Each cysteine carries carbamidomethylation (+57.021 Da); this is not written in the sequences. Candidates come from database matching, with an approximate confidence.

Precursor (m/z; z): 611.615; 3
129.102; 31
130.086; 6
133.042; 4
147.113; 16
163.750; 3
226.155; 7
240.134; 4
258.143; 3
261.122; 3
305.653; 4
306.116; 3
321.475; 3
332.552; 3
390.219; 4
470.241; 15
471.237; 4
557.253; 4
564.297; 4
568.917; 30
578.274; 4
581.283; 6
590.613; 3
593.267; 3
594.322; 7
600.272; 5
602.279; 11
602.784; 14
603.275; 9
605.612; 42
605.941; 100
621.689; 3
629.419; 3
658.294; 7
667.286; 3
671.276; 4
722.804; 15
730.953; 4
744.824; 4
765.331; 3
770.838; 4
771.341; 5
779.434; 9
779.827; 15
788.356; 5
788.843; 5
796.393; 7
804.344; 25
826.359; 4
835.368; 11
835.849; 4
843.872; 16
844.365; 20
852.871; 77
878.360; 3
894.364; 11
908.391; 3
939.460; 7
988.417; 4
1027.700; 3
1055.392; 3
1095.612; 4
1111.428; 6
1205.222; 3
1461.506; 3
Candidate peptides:
1. KPYECSECGKTFAQK: 0.99
Molecular formula: C78H121N21O26S2; Monoisotopic mass: 1831.8233 Da; Share of listed intensity explained: 77%
Peaks accounted for:
129.102; 31 y1-H2O
130.086; 6 y1-NH3
133.042; 4 immonium C(cam)
147.113; 16 y1
163.750; 3 ?
226.155; 7 b2
240.134; 4 ?
258.143; 3 y2-NH3
261.122; 3 PY internal
305.653; 4 ?
306.116; 3 ?
321.475; 3 ?
332.552; 3 ?
390.219; 4 y7 2+
470.241; 15 y8 2+
471.237; 4 ?
557.253; 4 ?
564.297; 4 ?
568.917; 30 y14 3+
578.274; 4 y10 2+
581.283; 6 ?
590.613; 3 ?
593.267; 3 ?
594.322; 7 y5
600.272; 5 ?
602.279; 11 ?
602.784; 14 ?
603.275; 9 ?
605.612; 42 parent-H2O 3+
605.941; 100 parent-NH3 3+
621.689; 3 ?
629.419; 3 ?
658.294; 7 y11 2+
667.286; 3 ?
671.276; 4 ?
722.804; 15 y12 2+
730.953; 4 ?
744.824; 4 ?
765.331; 3 b6
770.838; 4 b13-H2O 2+
771.341; 5 b13-H2O 2+ M+1
779.434; 9 y7
779.827; 15 b13 2+
788.356; 5 ?
788.843; 5 ?
796.393; 7 ?
804.344; 25 y13 2+
826.359; 4 ?
835.368; 11 b14-NH3 2+
835.849; 4 ?
843.872; 16 b14 2+
844.365; 20 y14-NH3 2+
852.871; 77 y14 2+
878.360; 3 ?
894.364; 11 b7
908.391; 3 ?
939.460; 7 y8
988.417; 4 ?
1027.700; 3 ?
1055.392; 3 ?
1095.612; 4 ?
1111.428; 6 b9
1205.222; 3 ?
1461.506; 3 ?

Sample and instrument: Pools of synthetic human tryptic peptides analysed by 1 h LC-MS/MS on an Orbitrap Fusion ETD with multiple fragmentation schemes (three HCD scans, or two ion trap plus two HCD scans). Conditions of this sample: run type: standard. Fragment ions were generated by HCD. These are synthetic peptides, not a digest.